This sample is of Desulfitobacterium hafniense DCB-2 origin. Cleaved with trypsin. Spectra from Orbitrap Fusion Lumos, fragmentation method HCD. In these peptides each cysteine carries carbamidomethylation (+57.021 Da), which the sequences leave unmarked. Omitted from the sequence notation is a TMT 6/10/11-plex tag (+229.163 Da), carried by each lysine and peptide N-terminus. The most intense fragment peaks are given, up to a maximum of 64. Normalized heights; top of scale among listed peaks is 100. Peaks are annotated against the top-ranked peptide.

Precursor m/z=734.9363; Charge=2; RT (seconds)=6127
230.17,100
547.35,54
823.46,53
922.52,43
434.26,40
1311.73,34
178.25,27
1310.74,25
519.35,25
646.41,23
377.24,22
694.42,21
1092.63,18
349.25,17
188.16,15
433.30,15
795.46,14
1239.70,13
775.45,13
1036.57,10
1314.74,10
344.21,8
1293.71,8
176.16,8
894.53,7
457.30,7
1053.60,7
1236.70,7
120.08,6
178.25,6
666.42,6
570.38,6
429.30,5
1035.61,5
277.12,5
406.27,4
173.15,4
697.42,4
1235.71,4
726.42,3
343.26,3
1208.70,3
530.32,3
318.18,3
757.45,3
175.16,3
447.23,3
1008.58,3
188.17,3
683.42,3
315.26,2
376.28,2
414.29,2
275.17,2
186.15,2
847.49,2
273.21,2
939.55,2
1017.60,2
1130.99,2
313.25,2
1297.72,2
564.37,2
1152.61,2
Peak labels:
433.30	y2
646.41	y4
775.45	y5
1035.61	y7
1092.63	y8
377.24	b1
434.26	b2
547.35	b3
694.42	b4
823.46	b5
922.52	b6
1036.57	b7
697.42	b8++
530.32	y3-NH3
757.45	y5-H2O
1017.60	y7-H2O
349.25	a1
406.27	a2
519.35	a3
666.42	a4
795.46	a5
894.53	a6
1008.58	a7
726.42	prec-NH3++
277.12	internal FE
318.18	internal GIF
447.23	internal GIFE
120.08	imm(F)
230.17	tag ion
ID: FGIFEVNKG
P(correct): 0.99
Modified residues: only the fixed ones; Chemical formula: C64[13C]8H111N13[15N]2O17; Monoisotopic mass: 1467.8491 Da; Precursor mass error: +6.1 ppm; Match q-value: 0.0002; From protein: tRNA (guanine-N(7)-)-methyltransferase (trmB, B8G1D7); Taxon: Desulfitobacterium hafniense; Observed mass: 1467.858 Da; Residues whose order the peaks leave open: none